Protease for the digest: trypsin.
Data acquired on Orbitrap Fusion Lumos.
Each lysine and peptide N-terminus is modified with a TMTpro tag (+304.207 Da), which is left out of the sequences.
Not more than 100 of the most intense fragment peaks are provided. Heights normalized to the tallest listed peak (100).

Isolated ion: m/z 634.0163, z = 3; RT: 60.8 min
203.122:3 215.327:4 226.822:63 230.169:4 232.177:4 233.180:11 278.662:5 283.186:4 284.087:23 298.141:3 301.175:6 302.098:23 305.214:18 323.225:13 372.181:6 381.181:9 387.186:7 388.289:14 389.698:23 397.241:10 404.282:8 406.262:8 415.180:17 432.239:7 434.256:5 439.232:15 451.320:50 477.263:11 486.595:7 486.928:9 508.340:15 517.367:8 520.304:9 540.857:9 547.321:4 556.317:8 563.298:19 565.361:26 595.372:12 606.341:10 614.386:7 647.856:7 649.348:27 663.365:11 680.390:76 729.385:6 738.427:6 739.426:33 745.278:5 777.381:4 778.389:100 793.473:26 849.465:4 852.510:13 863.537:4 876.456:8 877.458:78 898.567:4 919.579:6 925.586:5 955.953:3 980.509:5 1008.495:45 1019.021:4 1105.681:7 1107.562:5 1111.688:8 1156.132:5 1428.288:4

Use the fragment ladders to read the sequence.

At charge 3+, a precursor m/z of 634.0163 gives a neutral mass of 1899.027 Da.

Stepping through the y ions from the C-terminus, beginning from water plus a proton (19.018):
y1 451.320: +432.302 = K(+304.21)
y2 565.361: +114.041 = N
y3 680.390: +115.029 = D
y4 793.473: +113.083 = L/I
Last y ion to whole peptide (MH+): 1106.56 = a stretch of undetermined residues

b series (read from the N-terminus; start 1.007, a proton):
b1 406.262: +405.255 = T with the terminal +304.21
b2 520.304: +114.042 = N
b3 649.348: +129.044 = E
b4 778.389: +129.041 = E
b5 877.458: +99.069 = V
b6 1008.495: +131.037 = M
b7 1107.562: +99.067 = V

Matched peptide: TNEEVMVIDNK. Calculated mass: 1899.027 Da. The masses do not tell L from I, so that choice is not read from the ladders.

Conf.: 0.99
Identified fragments:
778.389 → b4+
877.458 → b5+
680.390 → y3+
451.320 → y1+
1008.495 → b6+
649.348 → b3+
565.361 → y2+
793.473 → y4+
305.214 → whole tag
663.365 → y3-NH3+
397.241 → y4++
520.304 → b2+
406.262 → b1+
1107.562 → b7+
980.509 → a6+
849.465 → a5+
283.186 → y2++